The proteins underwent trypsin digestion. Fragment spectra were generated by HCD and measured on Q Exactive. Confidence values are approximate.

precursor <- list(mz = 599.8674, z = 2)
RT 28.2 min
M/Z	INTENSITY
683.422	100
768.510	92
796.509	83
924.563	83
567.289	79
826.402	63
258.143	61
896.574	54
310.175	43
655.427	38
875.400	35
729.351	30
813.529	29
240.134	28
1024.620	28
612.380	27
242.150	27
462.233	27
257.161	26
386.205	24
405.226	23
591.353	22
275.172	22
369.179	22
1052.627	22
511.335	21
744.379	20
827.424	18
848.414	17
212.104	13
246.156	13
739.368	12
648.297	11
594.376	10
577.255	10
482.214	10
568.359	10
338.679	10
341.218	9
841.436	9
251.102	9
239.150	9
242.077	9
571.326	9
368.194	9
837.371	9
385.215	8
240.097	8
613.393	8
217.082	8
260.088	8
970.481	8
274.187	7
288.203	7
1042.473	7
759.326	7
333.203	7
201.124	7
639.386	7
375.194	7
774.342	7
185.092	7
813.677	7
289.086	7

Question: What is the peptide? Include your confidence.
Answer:
#1 RLLQTALQQK (confidence 0.99)

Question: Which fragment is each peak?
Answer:
  257.161 y2-H2O
  258.143 y2-NH3
  275.172 y2
  386.205 y3-NH3
  511.335 b4
  591.353 precursor-NH3++
  594.376 b5-H2O
  612.380 b5
  655.427 a6
  683.422 b6
  768.510 a7
  796.509 b7
  896.574 a8
  924.563 b8
  1024.620 y9-H2O
  1052.627 b9